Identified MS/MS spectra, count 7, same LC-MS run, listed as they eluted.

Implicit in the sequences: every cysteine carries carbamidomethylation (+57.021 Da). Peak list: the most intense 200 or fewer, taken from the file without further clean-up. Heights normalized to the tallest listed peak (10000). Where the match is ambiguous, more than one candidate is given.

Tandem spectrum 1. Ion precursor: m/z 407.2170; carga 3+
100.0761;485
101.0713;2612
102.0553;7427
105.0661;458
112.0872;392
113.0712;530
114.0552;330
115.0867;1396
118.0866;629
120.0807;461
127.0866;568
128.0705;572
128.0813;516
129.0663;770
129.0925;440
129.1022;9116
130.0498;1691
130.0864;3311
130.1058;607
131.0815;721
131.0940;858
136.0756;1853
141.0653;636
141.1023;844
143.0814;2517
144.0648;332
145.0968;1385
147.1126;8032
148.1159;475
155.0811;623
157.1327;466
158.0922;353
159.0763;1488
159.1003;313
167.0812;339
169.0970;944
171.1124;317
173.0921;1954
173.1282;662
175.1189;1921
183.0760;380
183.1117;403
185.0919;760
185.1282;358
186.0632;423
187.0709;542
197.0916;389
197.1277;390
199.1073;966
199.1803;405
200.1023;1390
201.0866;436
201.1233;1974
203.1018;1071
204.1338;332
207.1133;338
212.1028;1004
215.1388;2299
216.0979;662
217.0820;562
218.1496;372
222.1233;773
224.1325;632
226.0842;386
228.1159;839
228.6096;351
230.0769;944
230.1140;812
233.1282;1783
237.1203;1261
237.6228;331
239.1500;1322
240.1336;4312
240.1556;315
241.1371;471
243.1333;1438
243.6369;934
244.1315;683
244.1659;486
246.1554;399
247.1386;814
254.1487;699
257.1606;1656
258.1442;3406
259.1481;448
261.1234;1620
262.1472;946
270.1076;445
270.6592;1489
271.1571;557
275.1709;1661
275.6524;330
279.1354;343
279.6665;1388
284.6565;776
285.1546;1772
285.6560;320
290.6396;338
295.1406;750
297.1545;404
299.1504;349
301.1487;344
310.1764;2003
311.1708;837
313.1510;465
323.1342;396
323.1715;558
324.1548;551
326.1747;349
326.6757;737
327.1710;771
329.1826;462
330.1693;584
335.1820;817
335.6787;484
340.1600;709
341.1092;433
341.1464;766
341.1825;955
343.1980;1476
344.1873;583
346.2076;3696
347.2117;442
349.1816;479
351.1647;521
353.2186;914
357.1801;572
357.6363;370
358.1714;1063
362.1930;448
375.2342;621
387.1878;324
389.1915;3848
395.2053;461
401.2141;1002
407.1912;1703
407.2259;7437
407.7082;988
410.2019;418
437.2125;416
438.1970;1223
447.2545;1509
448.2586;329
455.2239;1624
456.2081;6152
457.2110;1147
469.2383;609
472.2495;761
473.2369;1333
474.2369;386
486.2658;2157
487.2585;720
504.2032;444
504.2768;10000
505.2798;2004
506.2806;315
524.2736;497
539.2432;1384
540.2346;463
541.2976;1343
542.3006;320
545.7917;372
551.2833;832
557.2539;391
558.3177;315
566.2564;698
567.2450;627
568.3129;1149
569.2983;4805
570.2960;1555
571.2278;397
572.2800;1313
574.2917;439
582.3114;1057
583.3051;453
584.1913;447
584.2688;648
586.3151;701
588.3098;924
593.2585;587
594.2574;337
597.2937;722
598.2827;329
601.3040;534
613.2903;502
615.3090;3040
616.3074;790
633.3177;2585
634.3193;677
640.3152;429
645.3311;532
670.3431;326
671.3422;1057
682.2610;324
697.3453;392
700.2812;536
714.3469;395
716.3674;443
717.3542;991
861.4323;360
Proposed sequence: QKTDLEGTAQK isolated at M+1
ID confidence: 99%
Lower-ranked matches: none
Molecular formula: C50H87N15O20
Share of listed intensity explained: 52%
Cleavages seen: 10 of 10
Residues whose order the peaks leave open: none
Marked peaks:
101.0713,a1
102.0553,imm E
120.0807,b2-H2O 2+
129.1022,y1-H2O
130.0864,y1-NH3
130.1058,y1-H2O iso1
131.0815,internal-GT-CO
141.0653,internal-GT-H2O
145.0968,internal-TA-CO
147.1126,y1
148.1159,y1 iso1
155.0811,internal-TA-H2O
159.0763,internal-GT
173.0921,internal-TA
187.0709,internal-EG
200.1023,internal-AQ
212.1028,internal-GTA-H2O
215.1388,internal-LE-CO
217.0820,internal-TD
224.1325,y4 2+
228.1159,b4-H2O 2+
228.6096,b4-NH3 2+
230.1140,internal-GTA
237.1203,b4 2+
237.6228,b4 2+ iso1
239.1500,b2-H2O
240.1336,b2-NH3
240.1556,b2-H2O iso1
241.1371,b2-NH3 iso1
243.1333,internal-LE
244.1315,y5-NH3 2+
257.1606,b2
258.1442,y2-NH3
259.1481,y2-NH3 iso1
275.1709,y2
284.6565,b5-H2O 2+
301.1487,internal-TAQ
329.1826,y3-NH3
341.1825,b3-NH3
346.2076,y3
347.2117,y3 iso1
349.1816,b6-H2O 2+
358.1714,internal-GTAQ
437.2125,b8 2+
447.2545,y4
448.2586,y4 iso1
455.2239,b4-H2O
456.2081,b4-NH3
457.2110,b4-NH3 iso1
473.2369,b4
474.2369,b4 iso1
486.2658,y5-H2O
504.2768,y5
505.2798,y5 iso1
506.2806,y5 iso2
545.7917,y10 2+
568.3129,b5-H2O
569.2983,b5-NH3
586.3151,b5
615.3090,y6-H2O
616.3074,y6-H2O iso1
633.3177,y6
634.3193,y6 iso1
697.3453,b6-H2O
861.4323,y8

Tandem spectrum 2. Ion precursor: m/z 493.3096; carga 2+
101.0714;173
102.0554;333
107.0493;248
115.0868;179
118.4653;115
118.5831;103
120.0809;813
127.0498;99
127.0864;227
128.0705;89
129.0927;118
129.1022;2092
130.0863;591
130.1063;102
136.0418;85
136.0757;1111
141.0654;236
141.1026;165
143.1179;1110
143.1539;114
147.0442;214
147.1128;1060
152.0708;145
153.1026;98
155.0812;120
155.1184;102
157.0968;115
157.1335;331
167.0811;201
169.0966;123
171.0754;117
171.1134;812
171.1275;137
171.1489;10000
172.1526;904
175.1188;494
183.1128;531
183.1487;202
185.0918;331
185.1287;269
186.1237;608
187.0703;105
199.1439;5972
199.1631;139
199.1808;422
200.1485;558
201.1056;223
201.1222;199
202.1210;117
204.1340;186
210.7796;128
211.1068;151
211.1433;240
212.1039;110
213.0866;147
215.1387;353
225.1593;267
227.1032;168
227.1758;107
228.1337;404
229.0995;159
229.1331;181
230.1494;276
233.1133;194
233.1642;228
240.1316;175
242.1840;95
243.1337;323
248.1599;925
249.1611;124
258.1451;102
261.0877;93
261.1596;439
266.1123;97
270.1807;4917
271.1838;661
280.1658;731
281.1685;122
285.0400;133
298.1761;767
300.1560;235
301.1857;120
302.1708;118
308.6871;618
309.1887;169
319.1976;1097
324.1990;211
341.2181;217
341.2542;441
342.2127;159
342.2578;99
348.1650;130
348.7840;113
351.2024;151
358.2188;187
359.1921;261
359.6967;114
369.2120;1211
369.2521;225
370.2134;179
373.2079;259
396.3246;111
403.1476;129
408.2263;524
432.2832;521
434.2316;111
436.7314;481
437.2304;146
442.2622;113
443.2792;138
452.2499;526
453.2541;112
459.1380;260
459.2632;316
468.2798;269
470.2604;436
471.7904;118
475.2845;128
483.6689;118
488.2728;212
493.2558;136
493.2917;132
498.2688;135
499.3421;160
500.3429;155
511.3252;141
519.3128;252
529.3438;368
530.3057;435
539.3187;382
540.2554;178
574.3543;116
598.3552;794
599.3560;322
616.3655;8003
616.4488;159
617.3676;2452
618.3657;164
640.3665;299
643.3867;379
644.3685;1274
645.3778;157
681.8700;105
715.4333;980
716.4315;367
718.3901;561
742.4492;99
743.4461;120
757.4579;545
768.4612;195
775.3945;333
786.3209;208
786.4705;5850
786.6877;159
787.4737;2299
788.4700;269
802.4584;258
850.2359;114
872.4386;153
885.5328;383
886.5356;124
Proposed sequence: VVAVPSLATK isolated at M+1
ID confidence: 99%
Lower-ranked matches: none
Molecular formula: C45H81N11O13
Share of listed intensity explained: 72%
Cleavages seen: 9 of 9
Taxon: Marchantia polymorpha
Residues whose order the peaks leave open: none
Marked peaks:
129.1022,y1-H2O
130.0863,y1-NH3
130.1063,y1-H2O iso1
143.1179,internal-VA-CO
147.1128,y1
157.0968,internal-PS-CO
157.1335,internal-LA-CO
167.0811,internal-PS-H2O
171.1134,internal-VA
171.1489,a2
172.1526,a2 iso1
183.1128,internal-SL-H2O
185.0918,internal-PS
185.1287,internal-LA
199.1439,b2
200.1485,b2 iso1
201.1222,internal-SL
230.1494,y2-H2O
242.1840,a3
248.1599,y2
249.1611,y2 iso1
270.1807,b3
271.1838,b3 iso1
280.1658,internal-PSL-H2O
281.1685,internal-PSL-H2O iso1
298.1761,internal-PSL
301.1857,y3-H2O
302.1708,y3-NH3
308.6871,y6 2+
309.1887,y6 2+ iso1
319.1976,y3
341.2542,a4
342.2578,a4 iso1
358.2188,y7 2+
369.2120,internal-PSLA
369.2521,b4
370.2134,internal-PSLA iso1
373.2079,internal-SLAT
432.2832,y4
470.2604,internal-PSLAT
519.3128,y5
598.3552,y6-H2O
599.3560,y6-H2O iso1
616.3655,y6
617.3676,y6 iso1
618.3657,y6 iso2
715.4333,y7
716.4315,y7 iso1
768.4612,y8-H2O
786.4705,y8
787.4737,y8 iso1
788.4700,y8 iso2
885.5328,y9
886.5356,y9 iso1

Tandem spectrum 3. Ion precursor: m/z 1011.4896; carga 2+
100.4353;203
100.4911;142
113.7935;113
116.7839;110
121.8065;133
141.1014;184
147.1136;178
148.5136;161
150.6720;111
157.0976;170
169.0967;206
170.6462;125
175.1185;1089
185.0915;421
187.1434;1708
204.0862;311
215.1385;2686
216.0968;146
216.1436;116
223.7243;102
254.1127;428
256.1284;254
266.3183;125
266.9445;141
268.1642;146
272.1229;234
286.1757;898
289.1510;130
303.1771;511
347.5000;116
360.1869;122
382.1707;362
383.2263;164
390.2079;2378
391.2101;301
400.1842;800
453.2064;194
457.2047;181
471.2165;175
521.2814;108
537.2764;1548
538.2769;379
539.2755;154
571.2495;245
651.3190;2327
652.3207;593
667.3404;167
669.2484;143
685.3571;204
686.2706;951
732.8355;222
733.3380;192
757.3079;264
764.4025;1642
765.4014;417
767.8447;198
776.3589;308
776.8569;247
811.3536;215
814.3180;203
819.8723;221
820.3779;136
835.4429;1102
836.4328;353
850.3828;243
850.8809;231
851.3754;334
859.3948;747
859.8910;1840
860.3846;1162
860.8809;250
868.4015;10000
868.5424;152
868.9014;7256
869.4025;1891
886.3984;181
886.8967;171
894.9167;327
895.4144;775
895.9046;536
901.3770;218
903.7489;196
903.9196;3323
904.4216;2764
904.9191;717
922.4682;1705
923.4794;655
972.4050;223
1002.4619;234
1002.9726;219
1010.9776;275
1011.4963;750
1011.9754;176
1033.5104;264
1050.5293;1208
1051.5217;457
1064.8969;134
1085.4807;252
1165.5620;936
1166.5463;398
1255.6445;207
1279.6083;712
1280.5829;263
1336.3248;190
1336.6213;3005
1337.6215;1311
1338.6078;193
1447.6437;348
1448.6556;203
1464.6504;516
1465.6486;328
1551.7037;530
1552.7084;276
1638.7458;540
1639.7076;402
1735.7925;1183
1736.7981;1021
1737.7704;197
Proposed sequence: TLAPSSQGNDQSALNFSQR isolated at M+1
ID confidence: 99%
Lower-ranked matches: none
Molecular formula: C83H133N27O32
Share of listed intensity explained: 82%
Cleavages seen: 16 of 18
Residues whose order the peaks leave open: T1-L2, S6-Q7
Marked peaks:
141.1014,internal-AP-CO
157.0976,internal-PS-CO
169.0967,internal-AP
175.1185,y1
185.0915,internal-PS
187.1434,a2
215.1385,b2
216.0968,internal-SQ
216.1436,b2 iso1
254.1127,internal-PSS-H2O
256.1284,internal-APS
268.1642,b3-H2O
272.1229,internal-PSS
286.1757,b3
303.1771,y2
383.2263,b4
390.2079,y3
391.2101,y3 iso1
400.1842,internal-PSSQ
457.2047,internal-PSSQG
537.2764,y4
538.2769,y4 iso1
539.2755,y4 iso2
571.2495,internal-PSSQGN
651.3190,y5
652.3207,y5 iso1
667.3404,b7-H2O
764.4025,y6
765.4014,y6 iso1
767.8447,y14-NH3 2+
776.3589,y14 2+
776.8569,y14 2+ iso1
811.3536,y15-NH3 2+
819.8723,y15 2+
820.3779,y15 2+ iso1
835.4429,y7
859.3948,y16-H2O 2+
859.8910,y16-NH3 2+
868.4015,y16 2+
868.9014,y16 2+ iso1
869.4025,y16 2+ iso2
894.9167,y17-H2O 2+
895.4144,y17-NH3 2+
903.9196,y17 2+
904.4216,y17 2+ iso1
904.9191,y17 2+ iso2
922.4682,y8
923.4794,y8 iso1
1033.5104,y9-NH3
1050.5293,y9
1165.5620,y10
1279.6083,y11
1336.6213,y12
1337.6215,y12 iso1
1447.6437,y13-NH3
1448.6556,y13-NH3 iso1
1551.7037,y14
1552.7084,y14 iso1
1638.7458,y15
1735.7925,y16
1736.7981,y16 iso1

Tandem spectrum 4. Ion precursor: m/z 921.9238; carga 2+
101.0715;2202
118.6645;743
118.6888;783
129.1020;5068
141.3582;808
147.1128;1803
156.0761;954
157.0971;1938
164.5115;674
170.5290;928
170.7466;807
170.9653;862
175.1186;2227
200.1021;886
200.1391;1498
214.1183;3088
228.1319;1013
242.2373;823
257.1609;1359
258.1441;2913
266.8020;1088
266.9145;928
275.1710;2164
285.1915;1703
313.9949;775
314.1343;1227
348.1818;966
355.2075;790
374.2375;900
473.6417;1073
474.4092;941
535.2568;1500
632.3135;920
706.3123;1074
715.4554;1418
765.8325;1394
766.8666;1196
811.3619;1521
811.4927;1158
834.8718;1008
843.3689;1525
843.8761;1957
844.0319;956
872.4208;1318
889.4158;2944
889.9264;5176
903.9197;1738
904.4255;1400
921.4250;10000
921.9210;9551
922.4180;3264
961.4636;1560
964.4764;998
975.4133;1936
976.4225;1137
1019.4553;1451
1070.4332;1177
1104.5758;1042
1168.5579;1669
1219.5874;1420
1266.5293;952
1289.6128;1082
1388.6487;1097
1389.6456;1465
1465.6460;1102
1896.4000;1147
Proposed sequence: GVGVDMDGFDKEM[Oxidation]AVQK isolated at M+1
ID confidence: 85%
Lower-ranked matches: none
Molecular formula: C77H124N20O28S2
Share of listed intensity explained: 43%
Cleavages seen: 7 of 16
Residues whose order the peaks leave open: G1-V2, V4-D7, G8-F9, D10-A14
Marked peaks:
101.0715,imm Q
129.1020,a2
147.1128,y1
157.0971,b2
214.1183,b3
257.1609,y2-H2O
258.1441,y2-NH3
275.1710,y2
374.2375,y3
834.8718,y15-NH3 2+
921.4250,precursor 2+
921.9210,precursor 2+ iso1
922.4180,precursor 2+ iso2
964.4764,y8
1168.5579,y10
1219.5874,y11-CH4SO

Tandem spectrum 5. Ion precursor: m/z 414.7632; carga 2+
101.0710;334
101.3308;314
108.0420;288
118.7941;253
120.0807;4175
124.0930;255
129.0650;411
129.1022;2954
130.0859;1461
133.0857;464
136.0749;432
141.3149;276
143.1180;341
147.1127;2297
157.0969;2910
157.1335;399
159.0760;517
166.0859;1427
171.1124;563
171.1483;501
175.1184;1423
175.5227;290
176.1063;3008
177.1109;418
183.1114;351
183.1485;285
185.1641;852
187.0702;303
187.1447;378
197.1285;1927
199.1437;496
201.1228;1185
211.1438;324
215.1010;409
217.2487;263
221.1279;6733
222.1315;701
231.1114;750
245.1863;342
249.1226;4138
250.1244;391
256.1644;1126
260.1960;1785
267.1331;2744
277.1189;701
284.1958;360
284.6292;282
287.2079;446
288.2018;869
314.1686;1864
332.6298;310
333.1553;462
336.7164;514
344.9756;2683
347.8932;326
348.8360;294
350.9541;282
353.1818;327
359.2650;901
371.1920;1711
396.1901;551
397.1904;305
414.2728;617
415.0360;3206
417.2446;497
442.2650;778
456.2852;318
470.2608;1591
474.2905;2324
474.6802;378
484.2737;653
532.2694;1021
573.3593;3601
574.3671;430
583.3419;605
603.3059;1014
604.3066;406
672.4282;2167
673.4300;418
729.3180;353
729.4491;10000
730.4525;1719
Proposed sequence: VGVVDVLK
ID confidence: 99%
Lower-ranked matches: none
Molecular formula: C38H69N9O11
Share of listed intensity explained: 42%
Cleavages seen: 7 of 7
Taxon: Marchantia polymorpha
Peptide ends: one end was not made by the enzyme
Residues whose order the peaks leave open: none
Marked peaks:
129.1022,a2
130.0859,y1-NH3
147.1127,y1
157.0969,b2
256.1644,b3
260.1960,y2
314.1686,internal-VVD
336.7164,y6 2+
359.2650,y3
371.1920,internal-GVVD
442.2650,a5
456.2852,y4-H2O
470.2608,b5
474.2905,y4
573.3593,y5
574.3671,y5 iso1
672.4282,y6
673.4300,y6 iso1
729.4491,y7
730.4525,y7 iso1

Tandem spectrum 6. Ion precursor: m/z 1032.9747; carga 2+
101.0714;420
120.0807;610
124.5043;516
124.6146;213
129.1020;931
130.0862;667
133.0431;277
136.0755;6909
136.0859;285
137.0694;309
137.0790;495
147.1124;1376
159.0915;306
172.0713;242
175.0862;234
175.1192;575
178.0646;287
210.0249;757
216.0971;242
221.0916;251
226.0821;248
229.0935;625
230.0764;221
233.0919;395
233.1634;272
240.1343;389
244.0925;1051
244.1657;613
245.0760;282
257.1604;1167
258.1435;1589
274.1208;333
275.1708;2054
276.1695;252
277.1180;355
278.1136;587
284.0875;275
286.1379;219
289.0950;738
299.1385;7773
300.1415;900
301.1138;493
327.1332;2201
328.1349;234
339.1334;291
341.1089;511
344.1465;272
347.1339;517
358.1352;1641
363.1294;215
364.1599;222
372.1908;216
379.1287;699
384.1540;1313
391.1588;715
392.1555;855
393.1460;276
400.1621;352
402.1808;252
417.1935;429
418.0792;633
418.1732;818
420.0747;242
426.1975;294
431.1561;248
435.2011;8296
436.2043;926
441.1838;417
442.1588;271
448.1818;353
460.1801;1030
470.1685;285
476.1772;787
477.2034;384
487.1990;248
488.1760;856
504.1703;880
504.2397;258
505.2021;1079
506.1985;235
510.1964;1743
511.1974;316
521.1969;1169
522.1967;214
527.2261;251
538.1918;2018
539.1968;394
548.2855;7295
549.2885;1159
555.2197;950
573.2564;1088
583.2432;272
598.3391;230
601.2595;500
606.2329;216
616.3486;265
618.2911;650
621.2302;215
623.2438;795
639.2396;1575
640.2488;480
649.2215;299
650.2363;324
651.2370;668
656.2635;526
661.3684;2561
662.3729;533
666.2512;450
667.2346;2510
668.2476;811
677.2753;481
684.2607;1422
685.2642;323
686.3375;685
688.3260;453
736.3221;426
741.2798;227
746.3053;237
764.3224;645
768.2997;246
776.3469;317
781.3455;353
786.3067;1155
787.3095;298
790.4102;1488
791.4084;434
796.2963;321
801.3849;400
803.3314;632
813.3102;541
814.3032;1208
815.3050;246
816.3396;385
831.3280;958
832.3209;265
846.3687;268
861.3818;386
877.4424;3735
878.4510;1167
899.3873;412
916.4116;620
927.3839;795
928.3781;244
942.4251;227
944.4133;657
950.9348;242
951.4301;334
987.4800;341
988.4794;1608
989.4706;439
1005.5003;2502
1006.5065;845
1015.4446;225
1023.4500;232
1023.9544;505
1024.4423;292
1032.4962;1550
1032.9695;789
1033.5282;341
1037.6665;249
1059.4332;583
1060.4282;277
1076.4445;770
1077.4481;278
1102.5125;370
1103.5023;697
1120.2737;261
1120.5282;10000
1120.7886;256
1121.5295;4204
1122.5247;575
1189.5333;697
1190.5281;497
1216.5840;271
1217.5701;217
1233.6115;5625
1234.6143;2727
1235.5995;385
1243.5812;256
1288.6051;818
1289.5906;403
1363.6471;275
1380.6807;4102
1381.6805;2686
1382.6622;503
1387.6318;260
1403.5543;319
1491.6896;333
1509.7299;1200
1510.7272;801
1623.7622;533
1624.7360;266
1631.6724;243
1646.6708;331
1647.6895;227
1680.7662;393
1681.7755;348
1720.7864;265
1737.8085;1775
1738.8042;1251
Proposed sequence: YYGGNEFIDQSEILCQK isolated at M+1
ID confidence: 99%
Lower-ranked matches: none
Molecular formula: C91H134N22O31S
Share of listed intensity explained: 71%
Cleavages seen: 16 of 16
Taxon: Marchantia polymorpha
Residues whose order the peaks leave open: none
Marked peaks:
101.0714,imm Q
120.0807,imm F
129.1020,y1-H2O
130.0862,y1-NH3
133.0431,imm C(cam)
136.0755,imm Y
137.0790,imm Y iso1
147.1124,y1
172.0713,internal-GN
216.0971,internal-QS
221.0916,internal-YG
226.0821,internal-NE-H2O
229.0935,internal-GGN
244.0925,internal-NE
257.1604,y2-H2O
258.1435,y2-NH3
274.1208,internal-LC
275.1708,y2
277.1180,internal-EF
278.1136,internal-YGG
289.0950,internal-CQ
299.1385,a2
300.1415,a2 iso1
301.1138,internal-GNE
327.1332,b2
328.1349,b2 iso1
358.1352,internal-GGNE
384.1540,b3
391.1588,internal-NEF
392.1555,internal-YGGN
402.1808,internal-LCQ
417.1935,y3-H2O
418.1732,y3-NH3
435.2011,y3
436.2043,y3 iso1
448.1818,internal-GNEF
527.2261,a5
538.1918,b5-NH3
539.1968,b5-NH3 iso1
548.2855,y4
549.2885,y4 iso1
555.2197,b5
656.2635,a6
661.3684,y5
662.3729,y5 iso1
666.2512,b6-H2O
667.2346,b6-NH3
684.2607,b6
685.2642,b6 iso1
790.4102,y6
791.4084,y6 iso1
803.3314,a7
814.3032,b7-NH3
815.3050,b7-NH3 iso1
831.3280,b7
877.4424,y7
878.4510,y7 iso1
916.4116,a8
927.3839,b8-NH3
942.4251,y16-NH3 2+
944.4133,b8
950.9348,y16 2+
951.4301,y16 2+ iso1
988.4794,y8-NH3
1005.5003,y8
1006.5065,y8 iso1
1023.9544,precursor-NH3 2+
1059.4332,b9
1060.4282,b9 iso1
1102.5125,y9-H2O
1103.5023,y9-NH3
1120.5282,y9
1121.5295,y9 iso1
1122.5247,y9 iso2
1216.5840,y10-NH3
1233.6115,y10
1234.6143,y10 iso1
1363.6471,y11-NH3
1380.6807,y11
1381.6805,y11 iso1
1509.7299,y12
1510.7272,y12 iso1
1623.7622,y13
1720.7864,y15-NH3
1737.8085,y15
1738.8042,y15 iso1

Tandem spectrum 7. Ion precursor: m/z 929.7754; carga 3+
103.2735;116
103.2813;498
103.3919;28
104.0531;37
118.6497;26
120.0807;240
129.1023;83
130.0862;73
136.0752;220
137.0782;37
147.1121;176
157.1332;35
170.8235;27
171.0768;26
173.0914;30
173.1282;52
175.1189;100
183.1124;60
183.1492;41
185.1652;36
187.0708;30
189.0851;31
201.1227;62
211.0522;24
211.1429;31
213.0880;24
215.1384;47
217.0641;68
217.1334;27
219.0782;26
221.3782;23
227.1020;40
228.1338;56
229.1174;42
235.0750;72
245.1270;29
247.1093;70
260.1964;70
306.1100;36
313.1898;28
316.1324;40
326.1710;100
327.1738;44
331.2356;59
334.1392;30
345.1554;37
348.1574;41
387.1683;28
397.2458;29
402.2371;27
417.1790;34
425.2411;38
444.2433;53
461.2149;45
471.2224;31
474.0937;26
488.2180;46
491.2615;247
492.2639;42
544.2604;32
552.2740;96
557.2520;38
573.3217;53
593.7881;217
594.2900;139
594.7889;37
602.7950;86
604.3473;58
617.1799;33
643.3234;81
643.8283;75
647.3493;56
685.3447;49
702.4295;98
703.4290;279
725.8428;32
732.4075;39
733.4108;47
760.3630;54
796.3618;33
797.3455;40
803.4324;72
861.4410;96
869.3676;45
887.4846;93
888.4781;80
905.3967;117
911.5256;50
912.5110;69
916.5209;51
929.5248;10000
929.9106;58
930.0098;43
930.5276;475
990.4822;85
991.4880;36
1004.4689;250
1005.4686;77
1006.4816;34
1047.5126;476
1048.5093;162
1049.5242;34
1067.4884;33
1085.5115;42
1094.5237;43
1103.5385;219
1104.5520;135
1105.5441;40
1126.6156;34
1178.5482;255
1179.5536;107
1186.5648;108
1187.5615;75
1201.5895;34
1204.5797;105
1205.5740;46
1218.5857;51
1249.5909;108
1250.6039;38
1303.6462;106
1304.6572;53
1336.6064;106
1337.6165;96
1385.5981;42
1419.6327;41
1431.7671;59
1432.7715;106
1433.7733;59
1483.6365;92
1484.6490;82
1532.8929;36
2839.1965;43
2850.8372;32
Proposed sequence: DGFGDGKDLVVTVM[Oxidation]SAMGEEQICALK isolated at M+1
ID confidence: 99%
Lower-ranked matches: none
Molecular formula: C117H192N30O42S3
Share of listed intensity explained: 28%
Cleavages seen: 17 of 25
Residues whose order the peaks leave open: D1-L9
Marked peaks:
104.0531,imm M
120.0807,imm F
129.1023,y1-H2O
130.0862,y1-NH3
147.1121,y1
173.1282,internal-VT-CO
183.1124,internal-VT-H2O
187.0708,internal-GE
201.1227,internal-VT
217.0641,internal-M[Oxidation]S-H2O
229.1174,internal-DL
235.0750,internal-M[Oxidation]S
247.1093,internal-VM[Oxidation]
260.1964,y2
306.1100,internal-M[Oxidation]SA
316.1324,internal-VM[Oxidation]S-H2O
331.2356,y3
334.1392,internal-VM[Oxidation]S
345.1554,internal-ICA
348.1574,internal-TVM[Oxidation]
491.2615,y4
492.2639,y4 iso1
552.2740,b11 2+
593.7881,b12-H2O 2+
594.2900,b12-H2O 2+ iso1
594.7889,b12-H2O 2+ iso2
602.7950,b12 2+
604.3473,y5
643.3234,b13-H2O 2+
643.8283,b13-H2O 2+ iso1
725.8428,b14 2+
732.4075,y6
733.4108,y6 iso1
760.3630,b15-H2O 2+
796.3618,b16-NH3 2+
861.4410,y7
905.3967,b9
990.4822,y8
991.4880,y8 iso1
1004.4689,b10
1005.4686,b10 iso1
1047.5126,y9
1048.5093,y9 iso1
1085.5115,b11-H2O
1103.5385,b11
1178.5482,y10
1179.5536,y10 iso1
1186.5648,b12-H2O
1187.5615,b12-H2O iso1
1204.5797,b12
1205.5740,b12 iso1
1249.5909,y11
1250.6039,y11 iso1
1303.6462,b13
1304.6572,b13 iso1
1336.6064,y12
1337.6165,y12 iso1
1483.6365,y13
1484.6490,y13 iso1

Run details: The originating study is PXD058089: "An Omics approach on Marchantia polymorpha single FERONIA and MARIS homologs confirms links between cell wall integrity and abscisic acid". Organism(s): Marchantia polymorpha. Thalli with rhizoids ground, urea/DTT extraction, chloroform-methanol precipitation, trypsin digest; pooled library SCX StageTip fractionation; EASY-nLC 1200 C18 nanoLC, Q Exactive Plus, data-dependent Top15 HCD. The sample: run type: fraction series; material: thallus with rhizoids; pooled conditions: Tak-1, Tak-2, Mpfer-1, Mpmri-1; extract: strong cation exchange fractionation; fraction: SCX fraction 5. The peptides come from proteins digested with trypsin. Setup: Q Exactive Plus, HCD.